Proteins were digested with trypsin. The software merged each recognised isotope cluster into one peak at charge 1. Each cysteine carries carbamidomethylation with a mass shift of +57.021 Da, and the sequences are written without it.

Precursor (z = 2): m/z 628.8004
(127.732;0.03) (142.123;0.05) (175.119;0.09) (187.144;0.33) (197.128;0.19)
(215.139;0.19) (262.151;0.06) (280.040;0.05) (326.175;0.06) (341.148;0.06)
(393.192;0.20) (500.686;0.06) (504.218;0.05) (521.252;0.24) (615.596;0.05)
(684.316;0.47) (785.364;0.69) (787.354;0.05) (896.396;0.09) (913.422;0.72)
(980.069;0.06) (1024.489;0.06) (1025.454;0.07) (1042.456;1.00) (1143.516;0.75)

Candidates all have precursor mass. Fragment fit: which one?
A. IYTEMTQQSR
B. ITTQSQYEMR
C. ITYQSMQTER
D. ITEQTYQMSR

Option D: ITEQTYQMSR. The number of matched b and y ions is 3 for A, 4 for B, 4 for C and 10 for D.

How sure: 0.99
Peak annotations: 175.119 -> y1; 262.151 -> y2; 393.192 -> y3; 521.252 -> y4; 684.316 -> y5; 785.364 -> y6; 913.422 -> y7; 1042.456 -> y8; 1143.516 -> y9; 215.139 -> b2; 504.218 -> y4-17; 896.396 -> y7-17; 197.128 -> b2-18; 326.175 -> b3-18; 187.144 -> a2